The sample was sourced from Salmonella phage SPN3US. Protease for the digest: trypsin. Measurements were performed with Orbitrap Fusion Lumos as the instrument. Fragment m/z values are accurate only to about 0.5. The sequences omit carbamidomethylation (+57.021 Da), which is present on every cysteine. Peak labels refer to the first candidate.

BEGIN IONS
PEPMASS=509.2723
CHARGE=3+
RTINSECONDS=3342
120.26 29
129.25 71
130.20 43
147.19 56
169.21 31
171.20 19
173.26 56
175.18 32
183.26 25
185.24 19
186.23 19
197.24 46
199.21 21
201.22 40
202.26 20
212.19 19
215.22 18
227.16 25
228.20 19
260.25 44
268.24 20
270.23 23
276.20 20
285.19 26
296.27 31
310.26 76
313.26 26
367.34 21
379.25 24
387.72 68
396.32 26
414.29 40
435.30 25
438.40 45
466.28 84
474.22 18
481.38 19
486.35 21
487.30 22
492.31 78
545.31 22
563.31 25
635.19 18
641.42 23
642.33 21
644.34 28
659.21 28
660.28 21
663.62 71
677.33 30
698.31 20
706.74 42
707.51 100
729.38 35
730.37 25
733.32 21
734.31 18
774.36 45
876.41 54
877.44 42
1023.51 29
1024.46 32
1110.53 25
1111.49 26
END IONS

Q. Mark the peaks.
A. 147.19 y_1 | 260.25 y_2 | 486.35 y_4 | 729.38 y_6 | 876.41 y_7 | 1023.51 y_8 | 1110.53 y_9 | 635.19 y_11^2+ | 663.62 y_12^2+ | 706.74 y_13^2+ | 201.22 b_2 | 173.26 a_2 | 120.26 imm F

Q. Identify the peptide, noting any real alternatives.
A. ISGGTSFFSRPEIK (prob. 99%)

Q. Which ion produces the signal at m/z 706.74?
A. Peak at m/z 706.74, assigned y_13^2+: the last 13 residues (SGGTSFFSRPEIK), charge 2+.

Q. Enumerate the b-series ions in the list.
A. b2.

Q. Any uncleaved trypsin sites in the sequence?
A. Count: 0.

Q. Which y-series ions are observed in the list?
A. y1, y2, y4, y6, y7, y8, y9, y11, y12 and y13.